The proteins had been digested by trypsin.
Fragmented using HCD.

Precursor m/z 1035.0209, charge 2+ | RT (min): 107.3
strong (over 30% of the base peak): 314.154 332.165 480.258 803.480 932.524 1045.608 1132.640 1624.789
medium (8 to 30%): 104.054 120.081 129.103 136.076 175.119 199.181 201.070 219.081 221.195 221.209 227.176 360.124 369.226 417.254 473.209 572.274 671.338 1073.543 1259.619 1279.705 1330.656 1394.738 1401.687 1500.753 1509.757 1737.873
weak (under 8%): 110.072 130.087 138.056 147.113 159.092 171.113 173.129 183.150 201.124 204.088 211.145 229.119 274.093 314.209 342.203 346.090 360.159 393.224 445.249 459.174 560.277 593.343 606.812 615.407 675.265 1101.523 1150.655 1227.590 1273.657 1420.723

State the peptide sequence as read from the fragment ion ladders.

For the precursor at m/z 1035.0209 in charge state 2+, the neutral mass is 2068.027 Da.

The y-ion series, read from the C-terminus, with a start of 19.018 (water plus a proton):
y1 175.119: +156.101 = R
y3 393.224: +218.105 = possibly A + F
y4 480.258: +87.034 = S
y5 593.343: +113.085 = L/I
y7 803.480: +210.137 = possibly L/I + P
y8 932.524: +129.044 = E
y9 1045.608: +113.084 = L/I
y10 1132.640: +87.032 = S
y11 1279.705: +147.065 = F
y12 1394.738: +115.033 = D
y13 1509.757: +115.019 = D
y14 1624.789: +115.032 = D
y15 1737.873: +113.084 = L/I
Whole peptide (MH+) minus the last y ion: 331.16 = a gap, left open

b ladder, starting at 1.007 for a proton, read from the N-terminus:
b2 219.081: +218.074 = possibly A + M(+15.99), or M + S
b3 332.165: +113.084 = L/I
b4 445.249: +113.084 = L/I
b5 560.277: +115.028 = D

Together the steps give {218.074}LLDDDFSLE{210.137}LS{218.105}R, with each open stretch written as its mass. I and L are not distinguished.

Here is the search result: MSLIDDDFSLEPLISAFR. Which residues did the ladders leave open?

MS weighs 218.073, for the gap of 218.074.
PL weighs 210.137, for the gap of 210.137.
AF weighs 218.106, for the gap of 218.105.
Peptide mass: 2068.019 Da (calculated).

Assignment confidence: very strong
Peak assignments: 104.054: Imm-M, 120.081: Imm-F, 173.129: internal SL-28, 175.119: y1, 183.150: internal PL-28, 199.181: internal LI-28, 201.070: b2-18, 201.124: internal SL, 211.145: internal PL, 219.081: b2, 227.176: internal LI, 229.119: internal ID, 314.154: b3-18, 314.209: internal SLI, 332.165: b3, 342.203: internal LID, 346.090: internal DDD, 393.224: y3, 417.254: a4, 445.249: b4, 459.174: internal IDDD, 480.258: y4, 560.277: b5, 593.343: y5, 803.480: y7, 932.524: y8, 1045.608: y9, 1132.640: y10, 1279.705: y11, 1394.738: y12, 1509.757: y13, 1624.789: y14, 1737.873: y15